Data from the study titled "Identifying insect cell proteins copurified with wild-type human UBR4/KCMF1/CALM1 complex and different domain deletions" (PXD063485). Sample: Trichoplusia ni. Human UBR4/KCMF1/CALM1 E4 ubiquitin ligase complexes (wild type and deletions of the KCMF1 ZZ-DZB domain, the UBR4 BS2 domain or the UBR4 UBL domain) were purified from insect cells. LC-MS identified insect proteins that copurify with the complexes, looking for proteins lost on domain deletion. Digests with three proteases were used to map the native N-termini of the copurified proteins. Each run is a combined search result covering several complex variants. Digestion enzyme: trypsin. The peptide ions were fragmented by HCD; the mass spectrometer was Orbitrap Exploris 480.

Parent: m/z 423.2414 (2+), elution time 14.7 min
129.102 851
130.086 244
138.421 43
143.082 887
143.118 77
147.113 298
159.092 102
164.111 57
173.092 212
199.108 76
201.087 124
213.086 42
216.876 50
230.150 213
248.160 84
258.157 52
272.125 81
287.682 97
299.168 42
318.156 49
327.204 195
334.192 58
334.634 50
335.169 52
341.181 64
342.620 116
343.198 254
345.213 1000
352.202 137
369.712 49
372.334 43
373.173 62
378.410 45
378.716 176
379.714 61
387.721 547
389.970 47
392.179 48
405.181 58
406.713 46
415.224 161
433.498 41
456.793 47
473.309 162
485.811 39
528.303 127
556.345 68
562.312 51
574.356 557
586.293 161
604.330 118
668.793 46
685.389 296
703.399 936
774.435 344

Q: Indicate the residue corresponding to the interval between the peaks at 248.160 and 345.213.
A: The peaks are 97.053 apart, matching proline (P) with residue mass 97.053.

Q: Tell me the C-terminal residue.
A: Lysine (K)

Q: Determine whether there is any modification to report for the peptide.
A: No, nothing to report.

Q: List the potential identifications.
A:
* AAETKPTK (99%)

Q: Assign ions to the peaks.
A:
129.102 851 y1-H2O
130.086 244 y1-NH3
138.421 43 n/a
143.082 887 b2
143.118 77 n/a
147.113 298 y1
159.092 102 n/a
164.111 57 n/a
173.092 212 internal-AE-CO
199.108 76 internal-PT
201.087 124 internal-AE
213.086 42 n/a
216.876 50 n/a
230.150 213 y2-H2O
248.160 84 y2
258.157 52 n/a
272.125 81 b3
287.682 97 y5²⁺
299.168 42 n/a
318.156 49 n/a
327.204 195 y3-H2O
334.192 58 n/a
334.634 50 n/a
335.169 52 n/a
341.181 64 b7-H2O²⁺
342.620 116 n/a
343.198 254 y6-H2O²⁺
345.213 1000 y3
352.202 137 y6²⁺
369.712 49 n/a
372.334 43 n/a
373.173 62 b4
378.410 45 n/a
378.716 176 y7-H2O²⁺
379.714 61 n/a
387.721 547 y7²⁺
389.970 47 n/a
392.179 48 n/a
405.181 58 n/a
406.713 46 n/a
415.224 161 n/a
433.498 41 n/a
456.793 47 n/a
473.309 162 y4
485.811 39 n/a
528.303 127 n/a
556.345 68 y5-H2O
562.312 51 n/a
574.356 557 y5
586.293 161 n/a
604.330 118 n/a
668.793 46 n/a
685.389 296 y6-H2O
703.399 936 y6
774.435 344 y7

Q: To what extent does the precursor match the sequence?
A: The expected m/z is 423.2400, making the error +3.3 ppm.